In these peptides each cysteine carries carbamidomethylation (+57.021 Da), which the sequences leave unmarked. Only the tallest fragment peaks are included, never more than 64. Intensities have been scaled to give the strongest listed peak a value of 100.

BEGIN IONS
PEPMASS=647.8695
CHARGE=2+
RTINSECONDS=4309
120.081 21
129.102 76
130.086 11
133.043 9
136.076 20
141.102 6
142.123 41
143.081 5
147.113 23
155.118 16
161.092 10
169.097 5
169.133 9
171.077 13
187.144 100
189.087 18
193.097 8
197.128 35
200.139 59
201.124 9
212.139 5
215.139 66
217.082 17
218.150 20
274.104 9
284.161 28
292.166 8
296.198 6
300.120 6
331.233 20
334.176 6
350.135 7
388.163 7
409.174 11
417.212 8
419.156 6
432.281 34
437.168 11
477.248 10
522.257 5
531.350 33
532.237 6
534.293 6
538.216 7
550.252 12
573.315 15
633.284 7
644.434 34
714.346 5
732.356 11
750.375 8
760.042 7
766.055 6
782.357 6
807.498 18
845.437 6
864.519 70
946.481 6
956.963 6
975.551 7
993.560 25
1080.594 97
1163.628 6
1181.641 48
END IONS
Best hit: ITSEGYIVTLAK, very high, 99%
PTMs: none
Calculated mass: 1293.7180 Da
Precursor mass error: +5.0 ppm
Intensity explained: 77%
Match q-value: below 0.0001
Measured neutral mass: 1293.724 Da
Assignments:
- 147.113: y1+
- 218.150: y2+
- 331.233: y3+
- 432.281: y4+
- 531.350: y5+
- 644.434: y6+
- 807.498: y7+
- 864.519: y8+
- 993.560: y9+
- 1080.594: y10+
- 1181.641: y11+
- 215.139: b2+
- 129.102: y1-H2O+
- 130.086: y1-NH3+
- 200.139: y2-H2O+
- 201.124: y2-NH3+
- 975.551: y9-H2O+
- 1163.628: y11-H2O+
- 197.128: b2-H2O+
- 284.161: b3-H2O+
- 633.284: b6-H2O+
- 845.437: b8-H2O+
- 946.481: b9-H2O+
- 187.144: a2+
- 161.092: internal TS-CO
- 171.077: internal TS-H2O
- 189.087: internal TS
- 217.082: internal SE
- 274.104: internal SEG
- 334.176: internal GYI
- 350.135: internal EGY
- 437.168: internal SEGY
- 136.076: immonium Y

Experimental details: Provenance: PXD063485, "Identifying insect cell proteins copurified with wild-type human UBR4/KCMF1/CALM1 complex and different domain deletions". Organism(s): Trichoplusia ni. Recorded for this sample: strain: High Five cells; material: purified recombinant human UBR4/KCMF1/CALM1 complex with copurified insect proteins; extract: HisTrap affinity and size-exclusion purification. Digestion enzyme: trypsin. The spectra come from Orbitrap Exploris 480, and fragmentation was by HCD.